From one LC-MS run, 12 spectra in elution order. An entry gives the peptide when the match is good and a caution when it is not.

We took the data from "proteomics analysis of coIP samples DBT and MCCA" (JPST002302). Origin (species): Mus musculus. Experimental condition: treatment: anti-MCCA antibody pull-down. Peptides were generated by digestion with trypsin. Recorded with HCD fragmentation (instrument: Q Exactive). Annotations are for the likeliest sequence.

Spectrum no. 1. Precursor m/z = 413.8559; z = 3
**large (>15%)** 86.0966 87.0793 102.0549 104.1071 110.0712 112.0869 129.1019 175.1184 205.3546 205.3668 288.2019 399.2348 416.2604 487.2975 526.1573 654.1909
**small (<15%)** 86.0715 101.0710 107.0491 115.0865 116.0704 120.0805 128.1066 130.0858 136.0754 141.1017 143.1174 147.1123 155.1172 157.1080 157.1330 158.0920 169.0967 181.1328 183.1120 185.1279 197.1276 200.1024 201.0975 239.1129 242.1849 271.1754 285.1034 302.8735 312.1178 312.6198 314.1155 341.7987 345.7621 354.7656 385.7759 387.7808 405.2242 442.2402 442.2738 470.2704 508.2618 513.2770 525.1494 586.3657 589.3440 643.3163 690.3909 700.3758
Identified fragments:
imm L/I: 86.0966
imm Q: 101.0710
imm E: 102.0549
imm R-NH3: 112.0869
y1-H2O+: 157.1080
y1-NH3+: 158.0920
y1+: 175.1184
b2+: 242.1849
y2-NH3+: 271.1754
y2+: 288.2019
y3-NH3+: 399.2348
y3+: 416.2604
y4-NH3+: 470.2704
y4+: 487.2975
b4+: 525.1494
y5+: 586.3657
b5+: 654.1909
Best match: LKDDEVAQLR with an iron(III) ion in place of three protons (+52.911 Da); the site is not settled
Estimated confidence: high

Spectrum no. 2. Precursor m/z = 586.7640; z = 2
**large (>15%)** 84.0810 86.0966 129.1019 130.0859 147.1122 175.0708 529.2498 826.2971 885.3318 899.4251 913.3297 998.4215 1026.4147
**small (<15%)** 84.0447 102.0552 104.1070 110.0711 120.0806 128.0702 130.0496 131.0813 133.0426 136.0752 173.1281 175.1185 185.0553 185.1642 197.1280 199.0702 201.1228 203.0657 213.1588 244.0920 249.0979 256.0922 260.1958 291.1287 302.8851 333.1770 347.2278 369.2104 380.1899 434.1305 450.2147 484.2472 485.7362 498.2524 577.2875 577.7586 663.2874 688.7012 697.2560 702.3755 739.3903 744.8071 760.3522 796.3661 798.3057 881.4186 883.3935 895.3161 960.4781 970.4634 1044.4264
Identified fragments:
imm Q-NH3: 84.0447
imm K-NH3: 84.0810
imm L/I: 86.0966
y1-H2O+: 129.1019
y1-NH3+: 130.0859
imm C(cam): 133.0426
y1+: 147.1122
int(SL-CO): 173.1281
a2+: 175.0708
b2-H2O+: 185.0553
int(SL): 201.1228
b2+: 203.0657
b3-H2O+: 256.0922
y2+: 260.1958
y3+: 347.2278
b4+: 434.1305
y7++: 450.2147
y8++: 485.7362
y4+: 498.2524
y9++: 529.2498
precursor-H2O++: 577.7586
y6+: 739.3903
a7+: 798.3057
b7+: 826.2971
y7-H2O+: 881.4186
a8+: 885.3318
b8-H2O+: 895.3161
y7+: 899.4251
b8+: 913.3297
y8+: 970.4634
a9+: 998.4215
b9+: 1026.4147
Best match: DSAC(cam)QLESLK + a sodium ion in place of a proton (+21.982 Da) (site open)
Estimated confidence: high

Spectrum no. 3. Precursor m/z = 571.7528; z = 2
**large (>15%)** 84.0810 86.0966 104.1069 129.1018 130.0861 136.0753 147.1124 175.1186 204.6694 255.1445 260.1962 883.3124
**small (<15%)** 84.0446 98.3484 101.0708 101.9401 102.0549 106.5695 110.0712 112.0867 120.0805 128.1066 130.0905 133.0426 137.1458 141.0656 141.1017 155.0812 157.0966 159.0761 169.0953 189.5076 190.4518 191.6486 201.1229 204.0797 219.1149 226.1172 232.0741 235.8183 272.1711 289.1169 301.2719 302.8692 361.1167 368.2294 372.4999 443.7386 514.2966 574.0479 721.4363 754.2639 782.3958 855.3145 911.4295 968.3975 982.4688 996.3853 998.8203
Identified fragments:
imm E-H2O: 84.0446
imm K-NH3: 84.0810
imm L/I: 86.0966
imm E: 102.0549
y1-H2O+: 129.1018
y1-NH3+: 130.0861
a1+: 133.0426
y1+: 147.1124
a2+: 204.0797
b2+: 232.0741
y2+: 260.1962
b3+: 361.1167
b6+: 754.2639
y6+: 782.3958
a7+: 855.3145
b7+: 883.3124
y7+: 911.4295
a8+: 968.3975
y8+: 982.4688
b8+: 996.3853
Best match: C(cam)AELEEELK + a sodium ion in place of a proton (+21.982 Da) (site open)
Estimated confidence: high

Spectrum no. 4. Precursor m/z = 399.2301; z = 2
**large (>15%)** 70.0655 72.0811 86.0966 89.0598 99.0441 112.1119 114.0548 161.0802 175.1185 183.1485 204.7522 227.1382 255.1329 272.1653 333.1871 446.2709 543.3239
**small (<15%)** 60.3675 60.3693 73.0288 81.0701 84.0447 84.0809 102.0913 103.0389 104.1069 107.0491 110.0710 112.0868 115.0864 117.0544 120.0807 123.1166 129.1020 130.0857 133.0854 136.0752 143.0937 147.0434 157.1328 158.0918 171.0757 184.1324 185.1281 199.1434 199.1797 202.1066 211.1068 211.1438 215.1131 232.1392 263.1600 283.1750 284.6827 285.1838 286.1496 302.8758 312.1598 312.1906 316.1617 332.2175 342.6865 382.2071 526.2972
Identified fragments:
imm P: 70.0655
imm L/I: 86.0966
imm R-NH3: 112.0868
a1+: 112.1119
y1-NH3+: 158.0918
y1+: 175.1185
int(PI-CO): 183.1485
int(PI): 211.1438
y2-NH3+: 215.1131
a2+: 227.1382
y2+: 232.1392
b2+: 255.1329
y5-H2O++: 263.1600
y5++: 272.1653
int(PIT): 312.1906
y3-NH3+: 316.1617
y3+: 333.1871
y4+: 446.2709
y5-NH3+: 526.2972
y5+: 543.3239
Best match: (+26)-LDPITGR
Estimated confidence: high

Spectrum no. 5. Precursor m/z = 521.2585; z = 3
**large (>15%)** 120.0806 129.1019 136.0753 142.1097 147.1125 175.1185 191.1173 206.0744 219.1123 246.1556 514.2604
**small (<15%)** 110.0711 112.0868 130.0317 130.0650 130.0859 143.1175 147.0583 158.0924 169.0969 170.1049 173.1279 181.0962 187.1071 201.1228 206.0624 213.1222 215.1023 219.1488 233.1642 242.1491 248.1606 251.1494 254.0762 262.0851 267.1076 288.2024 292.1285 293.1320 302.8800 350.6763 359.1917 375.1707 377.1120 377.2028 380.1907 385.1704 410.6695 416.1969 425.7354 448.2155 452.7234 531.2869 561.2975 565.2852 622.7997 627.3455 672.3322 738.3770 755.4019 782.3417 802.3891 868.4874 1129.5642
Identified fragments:
imm H: 110.0711
imm F: 120.0806
y1-H2O+: 129.1019
y1-NH3+: 130.0859
y1+: 147.1125
int(VD-CO): 187.1071
a2+: 191.1173
int(VD): 215.1023
b2+: 219.1123
int(LQ): 242.1491
y2+: 248.1606
int(LH): 251.1494
int(SC(pam)): 262.0851
int(HE): 267.1076
y3-H2O+: 359.1917
int(SC(pam)L): 375.1707
int(DSC(pam)): 377.1120
y3+: 377.2028
int(LHE): 380.1907
int(C(pam)LQ): 416.1969
y4+: 514.2604
y9++: 565.2852
y10++: 622.7997
y5+: 627.3455
y11++: 672.3322
y6-NH3+: 738.3770
y6+: 755.4019
y7+: 868.4874
y9+: 1129.5642
Best match: AFVDSC(pam)LQLHETK
Estimated confidence: moderate

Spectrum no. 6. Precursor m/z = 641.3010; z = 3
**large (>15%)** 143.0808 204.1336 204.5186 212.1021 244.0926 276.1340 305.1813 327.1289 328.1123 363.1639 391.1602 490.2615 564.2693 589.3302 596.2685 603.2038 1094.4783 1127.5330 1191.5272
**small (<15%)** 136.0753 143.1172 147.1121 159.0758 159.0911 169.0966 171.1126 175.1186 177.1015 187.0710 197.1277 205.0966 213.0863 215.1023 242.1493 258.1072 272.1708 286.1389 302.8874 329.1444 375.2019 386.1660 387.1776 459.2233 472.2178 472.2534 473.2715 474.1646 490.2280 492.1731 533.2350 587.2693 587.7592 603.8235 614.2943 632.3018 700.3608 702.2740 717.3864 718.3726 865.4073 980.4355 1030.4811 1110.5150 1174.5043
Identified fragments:
b2+: 143.0808
int(AV-CO): 143.1172
y1+: 147.1121
int(TG): 159.0758
int(AV): 171.1126
int(GF-CO): 177.1015
int(DA): 187.0710
int(VP): 197.1277
y2+: 204.1336
int(GF): 205.0966
int(PN): 212.1021
int(VD): 215.1023
b3+: 242.1493
int(DAG): 244.0926
int(AGF): 276.1340
int(AVD): 286.1389
y3+: 305.1813
int(PND): 327.1289
int(AGFV): 375.2019
int(DAGF): 391.1602
y5-H2O+: 472.2534
int(PNDM(ox)): 474.1646
y5+: 490.2615
y11-CH4SO++: 564.2693
y11-NH3++: 587.7592
y6+: 589.3302
y11++: 596.2685
int(PNDM(ox)Q(deam)): 603.2038
b7-H2O+: 614.2943
b7+: 632.3018
y7-H2O+: 700.3608
int(PNDM(ox)Q(deam)V): 702.2740
y7+: 718.3726
y8+: 865.4073
y9+: 980.4355
y10-CH4SO+: 1030.4811
y10+: 1094.4783
y11-CH4SO+: 1127.5330
y11-NH3+: 1174.5043
y11+: 1191.5272
Best match: AAVDAGFVPNDM(ox)Q(deam)VGQTGK
Estimated confidence: high

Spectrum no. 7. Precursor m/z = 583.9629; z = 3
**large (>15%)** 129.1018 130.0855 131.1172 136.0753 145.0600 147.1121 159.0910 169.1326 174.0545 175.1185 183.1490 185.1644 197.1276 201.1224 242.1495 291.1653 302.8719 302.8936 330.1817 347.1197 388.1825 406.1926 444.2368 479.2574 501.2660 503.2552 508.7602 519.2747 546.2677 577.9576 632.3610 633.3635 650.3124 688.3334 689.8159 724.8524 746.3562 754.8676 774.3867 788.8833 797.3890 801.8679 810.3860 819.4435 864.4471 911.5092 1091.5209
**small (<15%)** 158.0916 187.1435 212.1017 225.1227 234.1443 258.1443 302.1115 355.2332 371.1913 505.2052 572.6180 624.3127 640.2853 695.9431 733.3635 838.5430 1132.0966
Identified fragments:
y1-NH3+: 158.0916
y1+: 175.1185
b2-NH3+: 225.1227
b2+: 242.1495
y5++: 330.1817
b3+: 355.2332
y7++: 444.2368
y4+: 503.2552
y8++: 508.7602
y13+++: 546.2677
precursor-H2O+++: 577.9576
b10++: 624.3127
y11-NH3++: 689.8159
y12-NH3++: 746.3562
y12++: 754.8676
y6+: 774.3867
y13-NH3++: 810.3860
b9+: 1091.5209
Best match: IQLVEEELDRAQER plus a sodium ion in place of a proton (+21.982 Da), site not determined
Estimated confidence: high

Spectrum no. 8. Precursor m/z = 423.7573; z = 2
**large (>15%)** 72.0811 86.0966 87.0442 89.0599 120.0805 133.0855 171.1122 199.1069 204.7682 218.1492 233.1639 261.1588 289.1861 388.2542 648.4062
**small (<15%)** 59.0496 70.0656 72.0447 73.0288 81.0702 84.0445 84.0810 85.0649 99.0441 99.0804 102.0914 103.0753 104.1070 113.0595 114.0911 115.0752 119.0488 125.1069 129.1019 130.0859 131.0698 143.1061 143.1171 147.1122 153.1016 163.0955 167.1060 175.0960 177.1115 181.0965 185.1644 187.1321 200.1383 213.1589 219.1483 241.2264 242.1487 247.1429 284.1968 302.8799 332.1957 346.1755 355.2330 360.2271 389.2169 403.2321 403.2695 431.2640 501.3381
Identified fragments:
a1+: 72.0447
imm V: 72.0811
imm K-NH3: 84.0810
imm L/I: 86.0966
imm F: 120.0805
y1-H2O+: 129.1019
y1-NH3+: 130.0859
y1+: 147.1122
a2+: 171.1122
b2-H2O+: 181.0965
int(IV-CO): 185.1644
b2+: 199.1069
y2-H2O+: 200.1383
int(IV): 213.1589
y2+: 218.1492
int(VF-CO): 219.1483
int(FI-CO): 233.1639
int(VAA): 242.1487
int(VF): 247.1429
int(FI): 261.1588
int(IVA): 284.1968
y3+: 289.1861
b3+: 346.1755
int(IVAA): 355.2330
int(VFI): 360.2271
y4+: 388.2542
int(FIVA): 431.2640
y5+: 501.3381
y6+: 648.4062
Best match: (ac)-GVFIVAAK
Estimated confidence: high

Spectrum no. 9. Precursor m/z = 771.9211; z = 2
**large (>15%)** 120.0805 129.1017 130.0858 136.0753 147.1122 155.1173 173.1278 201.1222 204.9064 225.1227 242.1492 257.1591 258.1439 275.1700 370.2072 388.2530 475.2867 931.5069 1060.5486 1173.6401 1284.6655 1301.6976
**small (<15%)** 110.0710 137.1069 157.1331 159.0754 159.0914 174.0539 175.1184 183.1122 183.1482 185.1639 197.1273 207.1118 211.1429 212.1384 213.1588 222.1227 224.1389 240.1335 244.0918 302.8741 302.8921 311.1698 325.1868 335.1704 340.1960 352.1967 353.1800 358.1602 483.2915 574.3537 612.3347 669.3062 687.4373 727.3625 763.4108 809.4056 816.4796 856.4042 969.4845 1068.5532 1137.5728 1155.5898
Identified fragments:
y1-H2O+: 129.1017
y1-NH3+: 130.0858
y1+: 147.1122
int(SL-CO): 173.1278
int(SL-H2O): 183.1122
int(LV-CO): 185.1639
int(SL): 201.1222
int(LV): 213.1588
b2-H2O+: 224.1389
b2-NH3+: 225.1227
b2+: 242.1492
y2-H2O+: 257.1591
y2-NH3+: 258.1439
y2+: 275.1700
b3-H2O+: 352.1967
b3-NH3+: 353.1800
int(LED): 358.1602
b3+: 370.2072
y3+: 388.2530
y4+: 475.2867
b4+: 483.2915
y5+: 574.3537
b5+: 612.3347
y6+: 687.4373
b6+: 727.3625
precursor-NH3++: 763.4108
y7+: 816.4796
b7+: 856.4042
y8+: 931.5069
b8+: 969.4845
y9+: 1060.5486
b9+: 1068.5532
b10-H2O+: 1137.5728
b10+: 1155.5898
y10+: 1173.6401
y11-NH3+: 1284.6655
y11+: 1301.6976
Best match: (+26)-SKQLEDELVSLQK
Estimated confidence: high

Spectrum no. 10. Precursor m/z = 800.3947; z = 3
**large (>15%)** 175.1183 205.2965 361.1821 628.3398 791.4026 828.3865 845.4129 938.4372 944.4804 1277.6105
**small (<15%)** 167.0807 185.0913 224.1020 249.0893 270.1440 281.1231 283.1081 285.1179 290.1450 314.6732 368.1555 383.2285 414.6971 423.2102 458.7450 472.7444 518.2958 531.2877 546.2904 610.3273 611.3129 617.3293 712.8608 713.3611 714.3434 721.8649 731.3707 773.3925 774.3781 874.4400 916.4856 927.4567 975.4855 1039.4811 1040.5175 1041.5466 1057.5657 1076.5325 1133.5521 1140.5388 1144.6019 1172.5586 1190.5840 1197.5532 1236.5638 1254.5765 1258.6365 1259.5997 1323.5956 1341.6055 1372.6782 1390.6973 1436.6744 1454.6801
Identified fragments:
y1+: 175.1183
b21++: 1040.5175
b12+: 1140.5388
b13+: 1197.5532
y12+: 1258.6365
Best match: GPPGVNGTQGFQGC(cam)PGQRGVKGSR via the M+1 peak
Estimated confidence: very low
Other contenders: GPPGVN(deam)GTQGFQGC(cam)PGQRGVKGSR [very low]

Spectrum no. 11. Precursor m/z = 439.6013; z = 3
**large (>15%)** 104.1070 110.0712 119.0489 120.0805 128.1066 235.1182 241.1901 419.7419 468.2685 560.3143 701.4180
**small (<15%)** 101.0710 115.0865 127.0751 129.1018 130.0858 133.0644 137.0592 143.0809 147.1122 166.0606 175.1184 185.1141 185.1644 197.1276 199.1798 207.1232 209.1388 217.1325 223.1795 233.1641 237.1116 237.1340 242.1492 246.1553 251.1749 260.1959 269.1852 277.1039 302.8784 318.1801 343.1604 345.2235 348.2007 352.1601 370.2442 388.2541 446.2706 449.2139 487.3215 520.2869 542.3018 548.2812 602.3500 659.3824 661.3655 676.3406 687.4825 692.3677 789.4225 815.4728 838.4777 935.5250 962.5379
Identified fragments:
imm Q: 101.0710
imm H: 110.0712
a1+: 128.1066
y1-H2O+: 129.1018
y1-NH3+: 130.0858
y1+: 147.1122
int(PH-CO): 207.1232
int(HV-CO): 209.1388
int(PH): 235.1182
int(HV): 237.1340
a2+: 241.1901
int(QL): 242.1492
b2-H2O+: 251.1749
y2+: 260.1959
b2+: 269.1852
int(DVQ): 343.1604
int(LPH): 348.2007
int(HVD): 352.1601
y3-H2O+: 370.2442
y3+: 388.2541
y7++: 419.7419
int(PHVD): 449.2139
y8++: 468.2685
y4+: 487.3215
int(PHVDV): 548.2812
y5+: 602.3500
int(PHVDVQ): 676.3406
y6+: 701.4180
y7+: 838.4777
y8+: 935.5250
Best match: (ac)-LILPHVDVQLK
Estimated confidence: high

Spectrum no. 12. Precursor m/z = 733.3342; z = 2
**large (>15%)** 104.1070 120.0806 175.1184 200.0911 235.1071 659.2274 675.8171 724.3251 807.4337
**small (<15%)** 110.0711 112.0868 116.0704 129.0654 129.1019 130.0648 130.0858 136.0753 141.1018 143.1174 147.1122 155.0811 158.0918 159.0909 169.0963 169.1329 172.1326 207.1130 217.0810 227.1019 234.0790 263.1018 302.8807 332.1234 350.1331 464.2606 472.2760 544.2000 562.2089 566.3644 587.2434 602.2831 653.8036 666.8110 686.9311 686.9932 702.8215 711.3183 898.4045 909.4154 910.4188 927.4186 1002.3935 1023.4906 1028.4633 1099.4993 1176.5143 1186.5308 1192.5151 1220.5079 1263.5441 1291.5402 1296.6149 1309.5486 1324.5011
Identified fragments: no assignments
Best match: no peptide assigned